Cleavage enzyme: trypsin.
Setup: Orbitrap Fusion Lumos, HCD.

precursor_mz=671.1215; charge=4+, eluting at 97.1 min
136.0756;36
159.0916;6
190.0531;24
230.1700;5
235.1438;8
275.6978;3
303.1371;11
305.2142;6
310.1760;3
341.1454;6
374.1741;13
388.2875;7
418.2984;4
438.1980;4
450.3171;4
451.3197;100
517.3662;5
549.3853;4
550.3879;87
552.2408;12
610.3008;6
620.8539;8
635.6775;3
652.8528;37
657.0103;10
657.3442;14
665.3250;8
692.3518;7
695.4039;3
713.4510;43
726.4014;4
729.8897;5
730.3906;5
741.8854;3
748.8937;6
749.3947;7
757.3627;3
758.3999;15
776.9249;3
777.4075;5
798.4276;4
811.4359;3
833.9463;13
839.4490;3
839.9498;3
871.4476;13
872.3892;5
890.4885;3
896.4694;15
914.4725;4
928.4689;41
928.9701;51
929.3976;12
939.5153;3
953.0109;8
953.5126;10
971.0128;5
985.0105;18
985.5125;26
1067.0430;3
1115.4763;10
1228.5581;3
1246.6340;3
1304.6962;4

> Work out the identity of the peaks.
- y(1) +K[TMTpro], 451.3197
- y(2) +V, 550.3879
- y(2)^2+, 275.6978
- y(3) +Y, 713.4510
- b(1) +[Acetyl]-M[Oxidation], 190.0531
- b(2) +L, 303.1371
- b(3) +A, 374.1741
- b(5) +VH, 610.3008
- b(6) +F, 757.3627
- b(7) +D, 872.3892
- b(8) +K[TMTpro], 1304.6962
- b(8)^2+, 652.8528
- b(10)^2+ +PG, 729.8897
- b(11)^2+ +G, 758.3999
- b(13)^2+ +PE, 871.4476
- b(14)^2+ +N, 928.4689
- b(15)^2+ +L, 985.0105
- b(15)^3+, 657.0103
- b(3)-CH4SO, 310.1760
- b(11)-H2O^2+, 749.3947
- int. PEN, 341.1454
- int. PGGPE, 438.1980
- int. PGGPEN, 552.2408
- int. FDK[TMTpro], 695.4039
- imm Y, 136.0756
- cleaved tag, 305.2142
- b(15)^3+ isotope, 657.3442
- b(10)^2+ isotope, 730.3906
- b(14)^2+ isotope, 928.9701
- b(15)^2+ isotope, 985.5125

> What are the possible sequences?
[Acetyl]-M[Oxidation]LAVHFDK[TMTpro]PGGPENLYVK[TMTpro], 99%

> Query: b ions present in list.
b1, b2, b3, b5, b6, b7, b8, b10, b11, b13, b14 and b15.